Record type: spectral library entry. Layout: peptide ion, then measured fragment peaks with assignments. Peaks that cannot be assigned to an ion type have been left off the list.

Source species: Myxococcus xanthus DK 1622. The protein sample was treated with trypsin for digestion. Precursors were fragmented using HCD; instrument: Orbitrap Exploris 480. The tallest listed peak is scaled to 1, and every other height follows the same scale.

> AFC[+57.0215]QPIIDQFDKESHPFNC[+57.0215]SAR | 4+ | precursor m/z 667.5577
"1081.019","0.382" y18++
"1075.484","0.056" y9
"975.944","0.327" y16++
"919.401","0.270" y15++
"861.890","0.102" y14++
"851.384","0.477" y7
"817.041","0.088" y20+++
"797.859","0.066" y13++
"754.329","0.060" y6
"721.010","1.000" y18+++
"688.662","0.064" y17+++
"651.297","0.150" y16+++ 13C
"650.965","0.112" y16+++
"613.273","0.097" y15+++
"607.266","0.098" y5
"538.240","0.076" y9++
"439.255","0.070" internal-PIID
"426.195","0.296" y7++
"379.145","0.195" b3
"308.106","0.062" internal-FC[+57.0215]
"289.097","0.474" internal-C[+57.0215]Q
Probability: 99%